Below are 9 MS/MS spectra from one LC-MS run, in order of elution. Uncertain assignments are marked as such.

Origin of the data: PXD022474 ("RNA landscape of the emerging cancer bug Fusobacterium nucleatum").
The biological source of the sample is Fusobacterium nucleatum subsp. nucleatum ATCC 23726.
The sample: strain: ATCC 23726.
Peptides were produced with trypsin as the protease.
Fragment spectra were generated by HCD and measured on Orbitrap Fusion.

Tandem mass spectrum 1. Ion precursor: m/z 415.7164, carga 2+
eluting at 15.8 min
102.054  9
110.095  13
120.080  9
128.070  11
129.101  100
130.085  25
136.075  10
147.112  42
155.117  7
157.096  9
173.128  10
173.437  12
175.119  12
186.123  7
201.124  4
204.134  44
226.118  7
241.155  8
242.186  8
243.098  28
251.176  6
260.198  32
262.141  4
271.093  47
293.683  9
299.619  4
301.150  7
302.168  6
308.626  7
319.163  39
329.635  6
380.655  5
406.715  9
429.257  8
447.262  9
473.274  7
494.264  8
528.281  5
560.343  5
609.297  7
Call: [+26.0157]-IEDKDGK
How sure: 90%
Matched peaks:
imm E 102.054
y1-H2O+ 129.101
y1-NH3+ 130.085
y1+ 147.112
y2-H2O+ 186.123
y2+ 204.134
a2+ 241.155
y3-H2O+ 301.150
y3+ 319.163
precursor-H2O++ 406.715
y4+ 447.262
b4-H2O+ 494.264
b5-H2O+ 609.297

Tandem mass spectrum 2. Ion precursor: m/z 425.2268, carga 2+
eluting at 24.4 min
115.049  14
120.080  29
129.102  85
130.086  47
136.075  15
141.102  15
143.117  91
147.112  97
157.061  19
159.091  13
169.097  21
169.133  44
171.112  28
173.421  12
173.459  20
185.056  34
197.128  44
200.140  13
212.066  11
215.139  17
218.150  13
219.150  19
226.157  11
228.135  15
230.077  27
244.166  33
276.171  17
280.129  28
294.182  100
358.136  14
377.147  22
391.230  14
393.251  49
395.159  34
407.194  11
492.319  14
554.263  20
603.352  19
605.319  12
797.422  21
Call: N[+0.9840]NQVVFK
How sure: 50%
Alternatives: NN[+0.9840]QVVFK 45%
The peaks do not settle the modification site.
Matched peaks under the best match:
imm F 120.080
y1-H2O+ 129.102
y1-NH3+ 130.086
y1+ 147.112
b2-H2O+ 212.066
b2+ 230.077
y2-H2O+ 276.171
y2+ 294.182
b3+ 358.136
y3+ 393.251
y4+ 492.319
y5-NH3+ 603.352

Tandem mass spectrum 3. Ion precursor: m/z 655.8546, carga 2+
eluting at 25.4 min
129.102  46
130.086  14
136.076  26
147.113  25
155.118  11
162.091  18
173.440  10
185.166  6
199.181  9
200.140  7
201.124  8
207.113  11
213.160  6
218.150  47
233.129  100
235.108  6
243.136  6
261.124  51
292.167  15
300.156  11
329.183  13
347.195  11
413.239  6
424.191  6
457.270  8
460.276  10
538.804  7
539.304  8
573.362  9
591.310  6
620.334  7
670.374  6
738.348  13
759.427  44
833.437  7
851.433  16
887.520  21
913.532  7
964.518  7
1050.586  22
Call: [+26.0157]-AYYKGELLEAK
How sure: 80%
Alternatives: anything else 20%
Matched peaks:
y1-H2O+ 129.102
y1-NH3+ 130.086
imm Y 136.076
y1+ 147.113
y2-H2O+ 200.140
y2-NH3+ 201.124
y2+ 218.150
a2+ 233.129
EL internal 243.136
b2+ 261.124
YK internal 292.167
GEL internal 300.156
y3-H2O+ 329.183
y3+ 347.195
GELL internal 413.239
b3+ 424.191
y4+ 460.276
y5+ 573.362
b6+ 738.348
y7+ 759.427
b7+ 851.433
y8+ 887.520
b8+ 964.518
y9+ 1050.586

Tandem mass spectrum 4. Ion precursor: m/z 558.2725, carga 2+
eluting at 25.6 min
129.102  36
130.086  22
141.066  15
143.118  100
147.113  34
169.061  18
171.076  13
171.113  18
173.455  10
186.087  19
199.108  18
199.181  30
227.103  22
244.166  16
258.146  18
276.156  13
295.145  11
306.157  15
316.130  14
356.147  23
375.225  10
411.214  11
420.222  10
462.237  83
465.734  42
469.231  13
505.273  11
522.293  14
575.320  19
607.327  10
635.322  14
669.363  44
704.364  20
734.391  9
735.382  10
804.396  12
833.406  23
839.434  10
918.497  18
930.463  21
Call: ANPEELPW[+31.9898]K
How sure: 90%
Matched peaks:
y1-H2O+ 129.102
y1-NH3+ 130.086
y1+ 147.113
b2-NH3+ 169.061
b2+ 186.087
PEE internal 356.147
y3+ 462.237
y7++ 465.734
PEEL internal 469.231
y4+ 575.320
y5+ 704.364
y6+ 833.406
y7+ 930.463

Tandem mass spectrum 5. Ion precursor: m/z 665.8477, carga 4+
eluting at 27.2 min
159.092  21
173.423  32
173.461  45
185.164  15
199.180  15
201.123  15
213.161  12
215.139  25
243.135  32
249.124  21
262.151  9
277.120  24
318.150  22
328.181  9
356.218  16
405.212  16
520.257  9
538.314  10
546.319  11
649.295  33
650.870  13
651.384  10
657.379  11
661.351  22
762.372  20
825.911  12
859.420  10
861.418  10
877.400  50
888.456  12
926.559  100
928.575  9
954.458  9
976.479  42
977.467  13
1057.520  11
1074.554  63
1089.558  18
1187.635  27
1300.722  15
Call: ISKENNEQVM[+15.9949]AVLIGENLDEAAKK picked at isotope +1
How sure: 90%
Matched peaks:
b2+ 201.123
VM[+15.9949]A internal 318.150
y5+ 546.319
y12++ 650.870
y6+ 661.351
b19++ 1057.520
y10+ 1074.554
y11+ 1187.635
y12+ 1300.722

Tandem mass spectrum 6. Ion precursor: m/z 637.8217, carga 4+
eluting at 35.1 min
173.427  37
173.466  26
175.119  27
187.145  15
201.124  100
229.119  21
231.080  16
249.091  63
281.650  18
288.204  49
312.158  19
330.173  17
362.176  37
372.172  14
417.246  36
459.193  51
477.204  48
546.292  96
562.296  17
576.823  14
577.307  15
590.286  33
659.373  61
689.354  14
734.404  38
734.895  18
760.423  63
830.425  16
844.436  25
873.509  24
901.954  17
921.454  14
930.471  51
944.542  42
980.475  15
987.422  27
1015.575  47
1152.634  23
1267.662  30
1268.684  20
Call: DITM[+15.9949]IVGN[+0.9840]GYTVDHAAITLEELR
How sure: 90%
Matched peaks:
y1+ 175.119
a2+ 201.124
b2+ 229.119
TM[+15.9949]-H2O internal 231.080
TM[+15.9949] internal 249.091
y2+ 288.204
b3-H2O+ 312.158
ITM[+15.9949] internal 362.176
y3+ 417.246
b4-H2O+ 459.193
b4+ 477.204
y4+ 546.292
a5+ 562.296
y10++ 576.823
b5+ 590.286
y5+ 659.373
b6+ 689.354
y13++ 734.404
y6+ 760.423
y15++ 844.436
y7+ 873.509
y16++ 901.954
y17-H2O++ 921.454
y17++ 930.471
y8+ 944.542
y9+ 1015.575
y10+ 1152.634
y11+ 1267.662

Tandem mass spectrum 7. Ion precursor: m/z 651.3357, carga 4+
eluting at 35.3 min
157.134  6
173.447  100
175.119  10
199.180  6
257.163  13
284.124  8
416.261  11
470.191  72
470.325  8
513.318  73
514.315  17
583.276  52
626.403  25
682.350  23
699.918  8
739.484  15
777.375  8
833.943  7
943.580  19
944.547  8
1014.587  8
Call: [+26.0157]-AGEADLVIAGGTESM[+15.9949]SGAGFILPGAIR
How sure: 40%
Alternatives: anything else 60%
Matched peaks:
y1+ 175.119
y5++ 257.163
b3+ 284.124
y4+ 416.261
b5+ 470.191
y5+ 513.318
b6+ 583.276
y6+ 626.403
b7+ 682.350
y7+ 739.484
y9+ 943.580

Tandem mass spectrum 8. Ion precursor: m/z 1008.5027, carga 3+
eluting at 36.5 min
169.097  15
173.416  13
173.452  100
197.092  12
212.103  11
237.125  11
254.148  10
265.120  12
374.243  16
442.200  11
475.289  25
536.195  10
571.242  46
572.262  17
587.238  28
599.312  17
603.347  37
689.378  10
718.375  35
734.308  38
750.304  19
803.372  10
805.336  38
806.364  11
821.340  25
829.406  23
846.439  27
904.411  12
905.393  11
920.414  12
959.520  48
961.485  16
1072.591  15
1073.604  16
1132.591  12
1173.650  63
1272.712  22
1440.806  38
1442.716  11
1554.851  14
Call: [+42.0106]-ATADGEYAVGVTYENPAVTLLQDGATNLK
How sure: 65%
Alternatives: anything else 35%
Matched peaks:
PA internal 169.097
b2-H2O+ 197.092
NP internal 212.103
TY-CO internal 237.125
TY internal 265.120
y3+ 374.243
y4+ 475.289
b6+ 587.238
y6+ 603.347
y7+ 718.375
b7+ 750.304
b8+ 821.340
y8-NH3+ 829.406
y8+ 846.439
b9+ 920.414
y9+ 959.520
y10+ 1072.591
y10+ isotope 1073.604
y11+ 1173.650
y12+ 1272.712
y14+ 1440.806
y15+ 1554.851

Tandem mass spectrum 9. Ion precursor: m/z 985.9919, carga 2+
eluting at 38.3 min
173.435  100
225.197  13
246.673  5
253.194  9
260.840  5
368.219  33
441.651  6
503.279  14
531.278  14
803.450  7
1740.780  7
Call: [+26.0157]-ILDYFVFEDDGKDQIK
How sure: 40%
Alternatives: anything else 60%
Matched peaks:
a2+ 225.197
b2+ 253.194
b3+ 368.219
y4+ 503.279
b4+ 531.278